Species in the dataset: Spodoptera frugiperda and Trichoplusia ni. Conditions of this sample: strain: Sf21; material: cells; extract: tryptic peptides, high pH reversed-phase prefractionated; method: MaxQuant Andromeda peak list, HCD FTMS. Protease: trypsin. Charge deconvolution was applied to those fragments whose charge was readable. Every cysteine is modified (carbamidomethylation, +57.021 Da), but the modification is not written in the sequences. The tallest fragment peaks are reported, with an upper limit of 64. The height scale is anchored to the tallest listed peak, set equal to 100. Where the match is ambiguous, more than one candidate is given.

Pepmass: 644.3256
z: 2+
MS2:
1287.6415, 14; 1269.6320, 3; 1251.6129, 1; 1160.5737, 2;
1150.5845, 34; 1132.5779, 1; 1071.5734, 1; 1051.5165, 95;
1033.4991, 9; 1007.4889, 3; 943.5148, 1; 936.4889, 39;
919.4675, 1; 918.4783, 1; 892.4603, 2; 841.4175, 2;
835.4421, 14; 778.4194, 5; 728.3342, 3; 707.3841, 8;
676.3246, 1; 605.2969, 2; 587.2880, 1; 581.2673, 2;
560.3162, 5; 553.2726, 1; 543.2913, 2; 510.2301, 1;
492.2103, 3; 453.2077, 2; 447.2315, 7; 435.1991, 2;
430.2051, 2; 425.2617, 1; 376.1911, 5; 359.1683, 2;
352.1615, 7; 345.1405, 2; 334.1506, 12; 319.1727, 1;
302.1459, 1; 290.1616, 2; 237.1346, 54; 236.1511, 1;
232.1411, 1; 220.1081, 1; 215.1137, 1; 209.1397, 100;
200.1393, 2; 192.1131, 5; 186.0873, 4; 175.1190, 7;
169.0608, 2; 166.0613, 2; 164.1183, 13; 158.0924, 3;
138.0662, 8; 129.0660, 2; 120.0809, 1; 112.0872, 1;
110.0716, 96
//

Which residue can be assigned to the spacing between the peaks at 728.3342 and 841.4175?
The step is 113.0833; leucine or isoleucine (L/I) has residue mass 113.0841 and matches it.

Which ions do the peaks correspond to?
y1+ +R at 175.1190 | y2+ +G at 232.1411 | y3+ +S at 319.1727 | y4+ +G at 376.1911 | y5+ +A at 447.2315 | y6+ +L at 560.3162 | y7+ +F at 707.3841 | y8+ +A at 778.4194 | y9+ +G at 835.4421 | y10+ +T at 936.4889 | y11+ +D at 1051.5165 | y12+ +V at 1150.5845 | b2+ +HV at 237.1346 | b3+ +D at 352.1615 | b4+ +T at 453.2077 | b5+ +G at 510.2301 | b6+ +A at 581.2673 | b7+ +F at 728.3342 | b8+ +L at 841.4175 | y1-NH3+ at 158.0924 | y2-NH3+ at 215.1137 | y3-NH3+ at 302.1459 | y4-NH3+ at 359.1683 | y5-NH3+ at 430.2051 | y6-NH3+ at 543.2913 | y10-H2O+ at 918.4783 | y10-NH3+ at 919.4675 | y11-H2O+ at 1033.4991 | y12-H2O+ at 1132.5779 | b3-H2O+ at 334.1506 | b4-H2O+ at 435.1991 | a2+ at 209.1397 | a6+ at 553.2726 | parent+ at 1287.6415 | int(GA) at 129.0660 | int(DTGA) at 345.1405 | H immonium at 110.0716 | R-NH3 immonium at 112.0872 | F immonium at 120.0809

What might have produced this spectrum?
- HVDTGAFLAGSGR (very strong)